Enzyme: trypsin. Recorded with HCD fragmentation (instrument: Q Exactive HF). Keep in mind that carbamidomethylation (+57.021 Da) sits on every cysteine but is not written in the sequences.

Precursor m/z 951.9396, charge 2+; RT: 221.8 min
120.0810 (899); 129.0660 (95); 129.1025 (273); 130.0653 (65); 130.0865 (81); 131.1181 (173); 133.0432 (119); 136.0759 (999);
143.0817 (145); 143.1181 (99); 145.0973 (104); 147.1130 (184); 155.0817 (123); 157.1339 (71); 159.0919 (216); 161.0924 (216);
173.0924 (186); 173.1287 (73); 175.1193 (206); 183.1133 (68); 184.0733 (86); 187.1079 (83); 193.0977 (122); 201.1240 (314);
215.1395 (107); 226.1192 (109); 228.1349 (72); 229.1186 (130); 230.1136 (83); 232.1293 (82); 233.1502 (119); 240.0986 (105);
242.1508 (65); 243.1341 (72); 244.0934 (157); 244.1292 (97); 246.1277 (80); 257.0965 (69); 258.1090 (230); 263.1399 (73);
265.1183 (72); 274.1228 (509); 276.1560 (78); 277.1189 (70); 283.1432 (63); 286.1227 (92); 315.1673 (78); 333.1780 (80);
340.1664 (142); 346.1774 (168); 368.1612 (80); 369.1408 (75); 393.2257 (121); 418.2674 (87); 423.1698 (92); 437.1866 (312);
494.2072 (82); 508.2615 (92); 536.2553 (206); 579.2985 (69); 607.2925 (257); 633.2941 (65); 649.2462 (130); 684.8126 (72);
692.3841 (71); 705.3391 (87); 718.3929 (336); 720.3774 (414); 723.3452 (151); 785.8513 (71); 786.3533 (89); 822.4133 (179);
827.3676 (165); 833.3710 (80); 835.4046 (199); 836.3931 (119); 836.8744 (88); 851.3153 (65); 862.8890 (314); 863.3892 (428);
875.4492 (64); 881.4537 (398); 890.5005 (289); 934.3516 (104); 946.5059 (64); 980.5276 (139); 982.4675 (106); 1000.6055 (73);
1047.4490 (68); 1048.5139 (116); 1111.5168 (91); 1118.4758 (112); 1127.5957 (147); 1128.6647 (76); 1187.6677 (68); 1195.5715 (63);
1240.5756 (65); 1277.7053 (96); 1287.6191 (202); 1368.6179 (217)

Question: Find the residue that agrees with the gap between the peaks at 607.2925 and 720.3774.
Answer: With a residue mass of 113.0841, leucine or isoleucine (L/I) matches the gap of 113.0849.

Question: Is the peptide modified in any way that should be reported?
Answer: No, none to report.

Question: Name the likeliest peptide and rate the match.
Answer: LCYVALDFEQEMATAAA
Confidence in the match: near certain

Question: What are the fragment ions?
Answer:
120.0810 immonium F
133.0432 immonium C(cam)
136.0759 immonium Y
143.0817 y2-H2O
161.0924 y2
226.1192 int ATA-H2O
232.1293 y3
244.1292 int ATA
246.1277 a2
274.1228 b2
315.1673 y4-H2O
333.1780 y4
423.1698 int CYV
437.1866 b3
494.2072 int CYVA
508.2615 a4
536.2553 b4
579.2985 a5
607.2925 b5
692.3841 a6
720.3774 b6
835.4046 b7
982.4675 b8
1111.5168 b9
1368.6179 b11

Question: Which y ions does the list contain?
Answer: y2, y3 and y4.